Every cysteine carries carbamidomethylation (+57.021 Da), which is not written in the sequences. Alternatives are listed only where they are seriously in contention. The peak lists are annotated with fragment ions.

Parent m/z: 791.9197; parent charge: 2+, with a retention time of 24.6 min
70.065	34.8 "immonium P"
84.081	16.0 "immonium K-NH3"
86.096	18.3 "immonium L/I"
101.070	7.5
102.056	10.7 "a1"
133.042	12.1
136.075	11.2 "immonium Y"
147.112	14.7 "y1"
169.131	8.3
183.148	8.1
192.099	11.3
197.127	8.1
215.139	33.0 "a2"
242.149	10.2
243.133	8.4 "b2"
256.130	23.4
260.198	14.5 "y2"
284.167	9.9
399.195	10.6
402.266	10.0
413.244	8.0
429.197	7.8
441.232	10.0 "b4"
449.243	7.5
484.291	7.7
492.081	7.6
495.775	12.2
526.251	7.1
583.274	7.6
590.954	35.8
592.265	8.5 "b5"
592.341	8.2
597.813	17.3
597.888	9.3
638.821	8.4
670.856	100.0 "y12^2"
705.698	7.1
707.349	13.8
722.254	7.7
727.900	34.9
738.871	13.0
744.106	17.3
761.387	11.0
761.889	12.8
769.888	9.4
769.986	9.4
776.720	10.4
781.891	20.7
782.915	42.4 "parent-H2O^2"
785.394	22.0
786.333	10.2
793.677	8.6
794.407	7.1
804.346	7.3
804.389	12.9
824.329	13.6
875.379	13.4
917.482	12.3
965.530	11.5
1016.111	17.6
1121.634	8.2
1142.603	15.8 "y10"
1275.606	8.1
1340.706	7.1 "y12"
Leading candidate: ELPTETPLVSAYLK and a sodium ion in place of a proton (+21.982 Da), position not fixed by the fragments, probability 0.35
Measured neutral mass: 1581.825 Da

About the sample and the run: Enzymatic digestion was performed using trypsin. Peptides were fragmented with CID.